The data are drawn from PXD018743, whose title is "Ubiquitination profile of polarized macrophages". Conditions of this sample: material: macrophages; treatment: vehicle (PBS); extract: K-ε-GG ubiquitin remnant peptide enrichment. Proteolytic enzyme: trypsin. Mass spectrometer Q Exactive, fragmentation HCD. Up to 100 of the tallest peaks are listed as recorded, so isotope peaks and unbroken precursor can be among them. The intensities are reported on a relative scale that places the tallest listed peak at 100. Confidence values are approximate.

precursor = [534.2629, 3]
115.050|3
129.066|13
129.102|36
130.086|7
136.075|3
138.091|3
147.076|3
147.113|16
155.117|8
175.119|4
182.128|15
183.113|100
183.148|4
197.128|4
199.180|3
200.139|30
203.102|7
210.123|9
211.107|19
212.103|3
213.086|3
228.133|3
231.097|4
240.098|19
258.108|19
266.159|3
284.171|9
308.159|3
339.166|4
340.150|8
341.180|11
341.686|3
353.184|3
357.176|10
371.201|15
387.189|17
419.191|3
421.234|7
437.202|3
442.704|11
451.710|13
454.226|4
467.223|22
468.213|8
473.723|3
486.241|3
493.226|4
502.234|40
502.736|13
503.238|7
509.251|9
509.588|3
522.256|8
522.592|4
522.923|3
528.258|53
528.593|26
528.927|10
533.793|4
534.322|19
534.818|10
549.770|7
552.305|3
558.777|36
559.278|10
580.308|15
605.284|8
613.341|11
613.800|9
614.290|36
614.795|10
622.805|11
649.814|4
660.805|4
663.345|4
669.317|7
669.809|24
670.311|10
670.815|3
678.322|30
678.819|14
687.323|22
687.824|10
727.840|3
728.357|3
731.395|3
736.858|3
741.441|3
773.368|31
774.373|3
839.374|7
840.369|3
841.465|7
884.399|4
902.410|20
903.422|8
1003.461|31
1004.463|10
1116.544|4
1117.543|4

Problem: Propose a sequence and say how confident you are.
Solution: QVEQLTEC[Carbamidomethyl]K[GG]SHK
Conf.: almost certain

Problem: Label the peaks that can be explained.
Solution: parent-H2O^3 at 528.258 | y7^2 at 502.234 | y8^2 at 558.777 | y1-H2O at 129.102 | y9-NH3^2 at 614.290 | y5 at 773.368 | y7 at 1003.461 | a2 at 200.139 | y10-H2O^2 at 678.322 | parent-H2O^3 13C at 528.593 | b4-H2O at 467.223 | y10^2 at 687.323 | y6 at 902.410 | b2-NH3 at 211.107 | int EQ-H2O at 240.098 | int EQ at 258.108 | y5^2 at 387.189 | y1 at 147.113 | b5-H2O at 580.308 | y3 at 371.201 | y10-H2O^2 13C at 678.819 | y7^2 13C at 502.736 | y6^2 at 451.710 | y4 at 613.341 | y6-H2O^2 at 442.704 | y9^2 at 622.805 | parent-H2O^3 13C2 at 528.927 | y9-NH3^2 13C at 614.795 | b3 at 357.176 | y10^2 13C at 687.824 | y7 13C at 1004.463 | y8^2 13C at 559.278 | y9-H2O^2 at 613.800 | b2-H2O at 210.123 | y2 at 284.171 | b4-NH3 at 468.213 | b3-NH3 at 340.150 | y8-H2O^2 at 549.770 | y1-NH3 at 130.086 | int TE-CO at 203.102 | y7^2 13C2 at 503.238 | y6-H2O at 884.399 | int TE at 231.097 | y7-H2O^2 at 493.226 | b3-H2O at 339.166 | y8 13C at 1117.543 | y8 at 1116.544 | y5 13C at 774.373 | b2 at 228.133 | y11^2 at 736.858 | b11^2 at 727.840 | int TE-H2O at 213.086 | y2-H2O at 266.159

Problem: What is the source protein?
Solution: Gamma-parvin (Parvg, Q9ERD8), residues 179 to 190.

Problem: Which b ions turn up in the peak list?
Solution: b2, b3 and b11.

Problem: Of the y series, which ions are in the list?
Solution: y1, y2, y3, y4, y5, y6, y7, y8, y9, y10 and y11.

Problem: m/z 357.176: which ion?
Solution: Peak at m/z 357.176, assigned b3: the first 3 residues (QVE), charge 1+.